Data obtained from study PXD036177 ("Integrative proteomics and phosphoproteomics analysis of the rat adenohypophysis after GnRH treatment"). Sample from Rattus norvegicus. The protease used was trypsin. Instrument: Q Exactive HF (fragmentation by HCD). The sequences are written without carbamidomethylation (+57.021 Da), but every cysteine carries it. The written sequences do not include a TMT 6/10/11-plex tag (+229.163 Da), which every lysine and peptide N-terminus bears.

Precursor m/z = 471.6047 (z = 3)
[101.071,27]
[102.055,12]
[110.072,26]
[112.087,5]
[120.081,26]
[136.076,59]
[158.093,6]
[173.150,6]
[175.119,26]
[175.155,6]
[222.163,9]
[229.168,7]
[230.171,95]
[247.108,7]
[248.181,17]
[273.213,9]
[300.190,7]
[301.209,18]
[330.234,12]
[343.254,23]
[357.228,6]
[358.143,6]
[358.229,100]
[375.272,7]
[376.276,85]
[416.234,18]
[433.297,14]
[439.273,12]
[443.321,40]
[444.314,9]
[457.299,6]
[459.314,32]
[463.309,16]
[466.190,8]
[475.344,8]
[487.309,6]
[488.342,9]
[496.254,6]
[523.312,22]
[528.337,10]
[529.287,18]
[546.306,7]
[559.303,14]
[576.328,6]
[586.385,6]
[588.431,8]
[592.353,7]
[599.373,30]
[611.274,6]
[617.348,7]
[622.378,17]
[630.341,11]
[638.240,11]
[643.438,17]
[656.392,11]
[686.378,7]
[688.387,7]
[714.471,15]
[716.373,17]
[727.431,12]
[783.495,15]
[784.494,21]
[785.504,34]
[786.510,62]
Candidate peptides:
#1 QIQQYM[+15.9949]K | 99%
Chemical formula: C57[13C]8H107N13[15N]2O17S; Monoisotopic mass: 1411.7899 Da; Cleavages seen: 5 of 6; Residues whose order the peaks leave open: I2-Q3
Annotation: 101.071 [Imm-Q] | 136.076 [Imm-Y] | 230.171 [cleaved tag] | 330.234 [a1] | 358.229 [b1] | 376.276 [y1] | 443.321 [a2] | 459.314 [y2-64] | 523.312 [y2] | 599.373 [b3] | 622.378 [y3-64] | 686.378 [y3] | 727.431 [b4]